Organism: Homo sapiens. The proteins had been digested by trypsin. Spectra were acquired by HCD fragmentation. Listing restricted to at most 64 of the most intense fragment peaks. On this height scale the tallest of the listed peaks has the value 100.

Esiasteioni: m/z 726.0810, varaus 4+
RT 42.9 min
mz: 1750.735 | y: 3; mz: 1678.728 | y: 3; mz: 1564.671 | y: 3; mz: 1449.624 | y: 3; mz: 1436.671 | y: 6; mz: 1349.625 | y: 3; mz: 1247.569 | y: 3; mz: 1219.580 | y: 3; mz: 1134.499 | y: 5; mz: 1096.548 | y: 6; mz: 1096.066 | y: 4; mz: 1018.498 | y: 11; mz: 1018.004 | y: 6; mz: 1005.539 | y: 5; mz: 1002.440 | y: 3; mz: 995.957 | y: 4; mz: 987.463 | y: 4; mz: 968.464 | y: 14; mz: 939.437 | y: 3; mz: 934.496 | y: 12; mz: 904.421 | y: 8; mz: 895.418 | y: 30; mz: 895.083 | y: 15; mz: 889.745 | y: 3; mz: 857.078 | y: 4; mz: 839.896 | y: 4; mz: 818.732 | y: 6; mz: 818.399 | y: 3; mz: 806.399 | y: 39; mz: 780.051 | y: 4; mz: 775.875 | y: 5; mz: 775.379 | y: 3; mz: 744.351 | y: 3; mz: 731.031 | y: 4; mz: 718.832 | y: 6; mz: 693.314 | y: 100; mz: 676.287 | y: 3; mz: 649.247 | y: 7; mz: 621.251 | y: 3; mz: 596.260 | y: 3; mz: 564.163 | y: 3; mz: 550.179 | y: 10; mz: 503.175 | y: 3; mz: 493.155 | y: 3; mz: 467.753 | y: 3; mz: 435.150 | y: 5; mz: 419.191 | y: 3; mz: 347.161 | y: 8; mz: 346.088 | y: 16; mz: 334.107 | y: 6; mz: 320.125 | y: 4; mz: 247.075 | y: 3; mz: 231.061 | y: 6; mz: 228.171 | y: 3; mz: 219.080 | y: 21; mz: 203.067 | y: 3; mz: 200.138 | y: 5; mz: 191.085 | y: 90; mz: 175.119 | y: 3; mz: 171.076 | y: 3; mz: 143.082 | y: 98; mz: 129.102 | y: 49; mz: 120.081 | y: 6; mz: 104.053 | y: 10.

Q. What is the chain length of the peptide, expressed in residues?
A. 26 residues in total.

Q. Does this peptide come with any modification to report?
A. No modifications to list.

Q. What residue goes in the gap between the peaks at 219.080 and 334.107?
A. The difference is 115.027, which corresponds to aspartate (D), residue mass 115.027.

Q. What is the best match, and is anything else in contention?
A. SMDDDFGVVKEEISDDNAKLPCFNGR - 0.99

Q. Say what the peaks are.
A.
175.119  y1
596.260  y5
693.314  y6
347.161  y6^2+
806.399  y7
934.496  y8
467.753  y8^2+
1005.539  y9
1349.625  y12
1436.671  y13
718.832  y13^2+
775.379  y14^2+
839.896  y15^2+
904.421  y16^2+
968.464  y17^2+
1018.004  y18^2+
731.031  y20^3+
780.051  y21^3+
818.399  y22^3+
895.083  y24^3+
219.080  b2
334.107  b3
564.163  b5
676.287  y6-17
895.418  y16-18^2+
191.085  a2
200.138  int(AK)
203.067  int(SD)
228.171  int(VK)
231.061  int(DD)
247.075  int(MD)
320.125  int(DFG)
346.088  int(DDD)
419.191  int(DFGV)
435.150  int(DDFG)
493.155  int(DDDF)
104.053  imm. M
120.081  imm. F
775.875  y14^2+ 13C
818.732  y22^3+ 13C
1018.498  y18^2+ 13C

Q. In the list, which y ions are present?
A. y1, y5, y6, y7, y8, y9, y12, y13, y14, y15, y16, y17, y18, y20, y21, y22 and y24.

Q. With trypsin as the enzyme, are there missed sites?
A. It contains 2, located after K10 and K19.

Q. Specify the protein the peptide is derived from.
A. Segment polarity protein dishevelled homolog DVL-3 (DVL3, Q92997), residues 48 to 73.